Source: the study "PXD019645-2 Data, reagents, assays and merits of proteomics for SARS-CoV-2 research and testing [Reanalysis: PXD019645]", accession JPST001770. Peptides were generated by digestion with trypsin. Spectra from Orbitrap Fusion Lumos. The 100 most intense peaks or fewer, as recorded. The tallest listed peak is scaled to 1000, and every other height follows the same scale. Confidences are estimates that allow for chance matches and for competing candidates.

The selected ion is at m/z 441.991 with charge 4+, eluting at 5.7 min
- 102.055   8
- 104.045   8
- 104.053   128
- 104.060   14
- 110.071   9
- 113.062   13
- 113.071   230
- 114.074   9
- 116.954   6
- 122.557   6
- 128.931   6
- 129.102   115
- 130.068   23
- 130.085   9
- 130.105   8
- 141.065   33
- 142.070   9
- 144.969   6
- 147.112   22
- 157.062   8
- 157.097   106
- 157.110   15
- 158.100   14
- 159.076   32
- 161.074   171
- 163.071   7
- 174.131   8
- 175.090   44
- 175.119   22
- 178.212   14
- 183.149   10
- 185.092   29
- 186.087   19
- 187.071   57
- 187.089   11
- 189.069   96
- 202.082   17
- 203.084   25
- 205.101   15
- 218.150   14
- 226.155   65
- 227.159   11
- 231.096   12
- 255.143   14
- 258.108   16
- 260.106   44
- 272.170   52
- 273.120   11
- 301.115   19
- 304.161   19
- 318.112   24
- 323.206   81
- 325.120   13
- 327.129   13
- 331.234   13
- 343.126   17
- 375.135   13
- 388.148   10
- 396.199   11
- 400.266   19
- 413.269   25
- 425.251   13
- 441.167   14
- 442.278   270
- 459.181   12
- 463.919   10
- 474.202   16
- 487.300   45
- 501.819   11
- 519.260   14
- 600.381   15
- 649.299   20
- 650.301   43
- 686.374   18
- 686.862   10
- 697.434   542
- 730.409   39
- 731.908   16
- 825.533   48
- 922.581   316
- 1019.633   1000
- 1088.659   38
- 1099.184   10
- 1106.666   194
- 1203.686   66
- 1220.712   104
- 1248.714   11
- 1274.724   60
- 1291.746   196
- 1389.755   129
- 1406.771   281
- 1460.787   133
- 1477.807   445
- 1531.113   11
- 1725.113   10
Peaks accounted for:
104.05	immonium M
129.10	a2+
130.11	a2+ isotope
157.10	b2+
157.11	y1-H2O+
158.10	b2+ isotope
159.08	int AD-CO
161.07	int GM-CO
175.09	int MA-CO
175.12	y1+
185.09	int SP
186.09	int AN
187.07	int AD
189.07	int GM
202.08	int NS
203.08	int MA
226.16	int PK
227.16	int PK isotope
255.14	y2-NH3+
258.11	int ADA
260.11	int GMA
272.17	y2+
273.12	int ANS
301.12	int DAN
318.11	int MAD
323.21	int PPK
375.14	int GMAD
388.15	int DANS
400.27	y3+
413.27	y7++
474.20	b5+
487.30	y4+
600.38	y5+
697.43	y6+
730.41	y14-H2O++
825.53	y7+
922.58	y8+
1019.63	y9+
1088.66	y10-H2O+
1106.67	y10+
1203.69	y11-NH3+
1220.71	y11+
1274.72	y12-NH3+
1291.75	y12+
1389.76	y13-NH3+
1406.77	y13+
1460.79	y14-NH3+
1477.81	y14+
Peptide: VGMADANSPPKPLSKPR (99%)
Formula: C76H129N23O23S | Intensity explained: 82% | Cleavages seen: 15 of 16